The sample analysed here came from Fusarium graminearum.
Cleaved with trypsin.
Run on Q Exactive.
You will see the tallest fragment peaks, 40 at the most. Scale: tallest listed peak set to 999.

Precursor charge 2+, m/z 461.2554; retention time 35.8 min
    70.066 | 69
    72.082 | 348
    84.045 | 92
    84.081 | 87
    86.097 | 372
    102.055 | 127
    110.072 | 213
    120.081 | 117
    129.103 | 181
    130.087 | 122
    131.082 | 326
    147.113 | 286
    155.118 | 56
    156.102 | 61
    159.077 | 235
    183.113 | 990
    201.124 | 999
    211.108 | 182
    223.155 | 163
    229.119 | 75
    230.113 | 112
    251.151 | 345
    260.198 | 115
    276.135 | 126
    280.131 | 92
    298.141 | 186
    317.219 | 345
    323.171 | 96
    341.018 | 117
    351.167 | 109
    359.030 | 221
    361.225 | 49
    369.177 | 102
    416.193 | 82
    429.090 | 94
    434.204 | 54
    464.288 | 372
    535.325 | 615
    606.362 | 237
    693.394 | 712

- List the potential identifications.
  EVSAAFGLK
ID confidence: 0.99
Lower-ranked matches: none close

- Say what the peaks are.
  - 201.124: a2
- 693.394: y7
- 535.325: y5
- 86.097: Imm-L/I
- 464.288: y4
- 72.082: Imm-V
- 317.219: y3
- 131.082: int(SA-CO)
- 147.113: y1
- 606.362: y6
- 159.077: int(SA)
- 298.141: b3-H2O
- 211.108: b2-H2O
- 129.103: y1-H2O
- 102.055: a1
- 276.135: int(AFG)
- 130.087: y1-NH3
- 120.081: Imm-F
- 260.198: y2
- 230.113: int(SAA)
- 369.177: b4-H2O
- 84.045: Imm-E-H2O
- 84.081: Imm-K-NH3
- 229.119: b2

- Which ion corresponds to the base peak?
  m/z 201.124 is identified as a2, representing the first 2 residues (EV), charge 1+, minus CO.

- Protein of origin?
  RmlD-like substrate binding domain-containing protein (FUG_LOCUS104009, A0A2H3G2X5, Gibberella zeae), residues 18 to 26.